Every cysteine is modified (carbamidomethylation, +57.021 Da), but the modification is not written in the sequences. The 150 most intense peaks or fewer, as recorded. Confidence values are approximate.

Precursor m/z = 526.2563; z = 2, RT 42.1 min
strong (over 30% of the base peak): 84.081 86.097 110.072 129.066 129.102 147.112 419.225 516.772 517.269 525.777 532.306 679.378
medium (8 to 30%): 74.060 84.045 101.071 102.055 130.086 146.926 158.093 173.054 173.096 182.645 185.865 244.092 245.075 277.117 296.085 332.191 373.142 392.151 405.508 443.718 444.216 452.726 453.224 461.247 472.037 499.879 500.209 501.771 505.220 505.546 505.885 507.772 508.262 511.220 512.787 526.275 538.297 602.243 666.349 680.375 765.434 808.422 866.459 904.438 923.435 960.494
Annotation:
mz,ion
84.045,immonium E-H2O
84.081,immonium K-NH3
86.097,immonium L/I
101.071,a2
102.055,immonium E
129.066,b2
129.102,y1-H2O
130.086,y1-NH3
147.112,y1
244.092,b3
332.191,y3
373.142,b4
419.225,y4
532.306,y5
679.378,y6
680.375,y6 isotope
808.422,y7
923.435,y8
Match: AGDEFISGQK
Confidence: 0.99
Molecular formula: C45H70N12O17
Theoretical neutral mass: 1050.4982 Da
Precursor error: -0.1 ppm
Bonds covered: 7 of 9
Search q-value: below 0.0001
Species: Bacillus atrophaeus
Observed mass: 1050.498 Da

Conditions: This one is from Bacillus atrophaeus ATCC 9372. Digestion was done with trypsin. These spectra were measured on Q Exactive HF.